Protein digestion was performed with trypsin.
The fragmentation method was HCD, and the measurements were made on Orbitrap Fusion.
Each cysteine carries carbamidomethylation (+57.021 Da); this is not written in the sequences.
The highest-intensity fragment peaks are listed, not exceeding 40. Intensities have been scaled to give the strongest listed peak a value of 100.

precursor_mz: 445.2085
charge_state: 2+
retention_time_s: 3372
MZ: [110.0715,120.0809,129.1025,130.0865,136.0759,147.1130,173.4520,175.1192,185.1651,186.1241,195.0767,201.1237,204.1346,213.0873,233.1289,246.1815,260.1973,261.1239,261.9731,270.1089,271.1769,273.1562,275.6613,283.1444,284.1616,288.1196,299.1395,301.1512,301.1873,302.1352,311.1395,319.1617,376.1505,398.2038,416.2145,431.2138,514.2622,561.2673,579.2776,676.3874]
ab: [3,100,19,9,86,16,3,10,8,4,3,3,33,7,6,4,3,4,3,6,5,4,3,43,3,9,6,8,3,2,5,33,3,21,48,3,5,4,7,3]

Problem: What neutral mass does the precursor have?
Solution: 888.402 Da, calculated as (m/z − 1.00728) × 2.

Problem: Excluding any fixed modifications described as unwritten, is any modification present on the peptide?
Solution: Yes. Present: deamidation on N5.

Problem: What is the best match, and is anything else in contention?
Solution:
#1 FYYPN[Deamidated]GK [99%]

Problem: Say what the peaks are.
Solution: F immonium = 120.0809, y1-H2O = 129.1025, y1-NH3 = 130.0865, Y immonium = 136.0759, y1 = 147.1130, y2-H2O = 186.1241, y2 = 204.1346, PN[Deamidated] internal = 213.0873, YP-CO internal = 233.1289, YP internal = 261.1239, PN[Deamidated]G internal = 270.1089, a2 = 283.1444, y3-H2O = 301.1512, y3-NH3 = 302.1352, b2 = 311.1395, y3 = 319.1617, YPN[Deamidated] internal = 376.1505, y4-H2O = 398.2038, y4 = 416.2145, y5 = 579.2776

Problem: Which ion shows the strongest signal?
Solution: The peak at m/z 120.0809 is the ion F immonium, which here means the immonium ion of phenylalanine.

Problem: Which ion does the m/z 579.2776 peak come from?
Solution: m/z 579.2776 is due to y5, that is, the last 5 residues (YPNGK), charge 1+.

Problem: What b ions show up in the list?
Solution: b2.